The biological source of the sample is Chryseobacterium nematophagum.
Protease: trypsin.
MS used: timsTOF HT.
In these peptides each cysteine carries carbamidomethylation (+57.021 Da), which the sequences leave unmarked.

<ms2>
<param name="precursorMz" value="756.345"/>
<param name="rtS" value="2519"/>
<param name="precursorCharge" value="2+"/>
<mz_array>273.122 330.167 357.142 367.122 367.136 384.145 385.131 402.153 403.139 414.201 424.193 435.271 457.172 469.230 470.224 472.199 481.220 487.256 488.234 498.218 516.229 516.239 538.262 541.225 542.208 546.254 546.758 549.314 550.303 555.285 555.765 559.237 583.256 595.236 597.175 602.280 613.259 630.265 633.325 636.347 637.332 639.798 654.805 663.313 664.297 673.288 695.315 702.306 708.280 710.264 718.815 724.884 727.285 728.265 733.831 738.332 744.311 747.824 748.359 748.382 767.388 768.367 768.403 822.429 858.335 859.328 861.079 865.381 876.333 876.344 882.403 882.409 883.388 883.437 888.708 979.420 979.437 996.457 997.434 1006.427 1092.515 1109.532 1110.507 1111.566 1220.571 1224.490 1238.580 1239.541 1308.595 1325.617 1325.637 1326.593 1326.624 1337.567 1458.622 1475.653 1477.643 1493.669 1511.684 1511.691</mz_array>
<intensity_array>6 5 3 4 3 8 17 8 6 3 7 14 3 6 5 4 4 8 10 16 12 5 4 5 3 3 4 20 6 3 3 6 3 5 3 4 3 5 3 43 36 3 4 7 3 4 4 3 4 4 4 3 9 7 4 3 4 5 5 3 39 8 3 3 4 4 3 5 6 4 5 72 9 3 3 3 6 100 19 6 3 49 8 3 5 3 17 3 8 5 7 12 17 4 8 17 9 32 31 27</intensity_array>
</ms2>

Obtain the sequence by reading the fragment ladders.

A neutral mass of 1510.675 Da follows from the precursor at m/z 756.345 with charge 2+.

y ions in order from the C-terminus, measured from water plus a proton (19.018):
y? 435.271: +416.253 = an unresolved gap
y? 549.314: +114.043 = N
y? 636.347: +87.033 = S
y? 767.388: +131.041 = M
y? 882.409: +115.021 = D
y? 996.457: +114.048 = N
y? 1109.532: +113.075 = L/I
y? 1238.580: +129.048 = E
y? 1325.617: +87.037 = S
Remainder from the last y ion to MH+: 186.07 = perhaps W, or A + D, or E + G (order unknown)

b series, N-terminal end first, starting from the mass of a proton (1.007):
b? 403.139: +402.132 = an unresolved gap
b? 516.229: +113.090 = L/I
b? 630.265: +114.036 = N
b? 876.344: +246.079 = perhaps D + M (order unknown)
b? 1224.490: +348.146 = an unresolved gap
b? 1337.567: +113.077 = L/I
Last b ion to whole peptide (MH+, less water): 156.11 = R

Between the cleavages of b 1224.490 and y 435.271, by the precursor mass: 147.07 = F

Partial sequence: [186.07 Da]SELNDMSNFLR. L is written for L/I.

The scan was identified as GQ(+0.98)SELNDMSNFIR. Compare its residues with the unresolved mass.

GQ(+0.98) weighs 186.064, for the gap of 186.07.
The peptide's calculated mass is 1510.672 Da.

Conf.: 0.98
Ion assignments: 330.167 int. SEL; 385.131 b4-H2O; 403.139 b4; 435.271 y3; 488.234 a5; 498.218 b5-H2O; 516.229 b5; 546.758 y9-NH3²⁺; 549.314 y4; 602.280 a6; 630.265 b6; 636.347 y5; 654.805 y11-NH3²⁺; 663.313 y11²⁺; 727.285 b7-H2O; 728.265 b7-NH3; 747.824 precursor-NH3²⁺; 767.388 y6; 858.335 b8-H2O; 865.381 y7-NH3; 876.344 b8; 882.409 y7; 979.437 y8-NH3; 996.457 y8; 1092.515 y9-NH3; 1109.532 y9; 1220.571 y10-H2O; 1224.490 b11; 1238.580 y10; 1308.595 y11-NH3; 1325.617 y11; 1337.567 b12; 1511.684 precursor